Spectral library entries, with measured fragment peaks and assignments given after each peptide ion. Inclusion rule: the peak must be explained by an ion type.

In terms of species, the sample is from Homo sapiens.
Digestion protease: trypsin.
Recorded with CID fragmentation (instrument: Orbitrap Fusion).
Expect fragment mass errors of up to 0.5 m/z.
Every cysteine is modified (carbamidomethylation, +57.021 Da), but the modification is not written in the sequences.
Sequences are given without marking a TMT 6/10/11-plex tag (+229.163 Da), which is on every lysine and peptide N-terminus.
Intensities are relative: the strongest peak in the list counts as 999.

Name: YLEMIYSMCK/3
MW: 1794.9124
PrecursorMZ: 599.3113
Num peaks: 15
376.25 999 y1
377.32 240 y1 M+1
459.20 192 y5++
522.02 343 b6++
536.31 779 y2
537.26 109 y2 M+1
565.27 237 b7++
581.37 425 y7++
593.47 129 parent-H2O+++
667.44 97 y3
710.58 489 b9++
754.38 125 y4
766.37 162 b4
879.46 272 b5
1042.59 91 b6
ID confidence: 0.99

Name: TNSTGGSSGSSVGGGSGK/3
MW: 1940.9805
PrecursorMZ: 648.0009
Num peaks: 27
376.27 172 y1
433.32 594 y2
434.27 60 y2 M+1
480.77 76 b9-H2O++
520.45 130 y3
533.18 52 b10++
568.01 123 b11-H2O++
577.31 185 y4
617.49 999 b12-H2O++
626.55 341 b12++
633.34 42 b4
634.47 153 y5
642.00 107 parent-H2O+++
655.04 63 b13++
673.42 208 y6-H2O or b5-NH3
683.49 110 b14++
690.40 40 b5
691.41 516 y6
692.40 118 y6 M+1
711.90 179 b15++
746.53 221 b16-H2O++
755.63 545 b16++
775.11 110 b17-H2O++
783.92 82 b17++
834.36 39 b7
1134.50 50 b11-H2O
1251.58 43 b12
ID confidence: 0.99

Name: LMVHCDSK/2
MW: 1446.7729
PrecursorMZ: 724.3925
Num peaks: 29
315.20 61 a1
343.23 181 b1
376.42 42 y1
438.45 32 y5++
463.31 999 y2
464.27 133 y2 M+1
474.28 428 b2
475.18 56 b2 M+1
545.48 92 a3
553.42 101 y7++
573.37 410 b3
574.42 76 b3 M+1
578.37 65 y3
710.41 260 b4
711.56 67 b4 M+1
715.23 192 parent-H2O++
738.41 252 y4
739.38 59 y4 M+1
870.48 58 b5
871.51 31 b5 M+1
875.44 528 y5
876.42 117 y5 M+1
974.55 229 y6
975.45 68 y6 M+1
985.48 868 b6
986.49 264 b6 M+1
1072.47 35 b7
1105.56 253 y7
1106.55 83 y7 M+1
ID confidence: 0.99

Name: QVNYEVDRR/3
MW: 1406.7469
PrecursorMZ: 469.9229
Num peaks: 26
158.09 52 y1-NH3
166.02 999 y2++
175.12 247 y1
273.27 204 y4++
314.24 54 y2-NH3
331.20 102 y2
358.24 107 b1
419.28 36 y6++
429.20 112 y3-NH3
457.29 132 b2
464.07 260 parent-H2O+++
525.90 36 y8++
527.27 35 y4-H2O
528.30 115 y4-NH3
529.24 41 y4-NH3 M+1
545.34 53 y4
571.37 295 b3
572.29 103 b3 M+1
617.44 300 b8++
657.36 41 y5-NH3
734.43 96 b4
735.33 39 b4 M+1
863.45 98 b5
864.43 54 b5 M+1
1077.55 490 b7
1078.54 222 b7 M+1
ID confidence: 0.99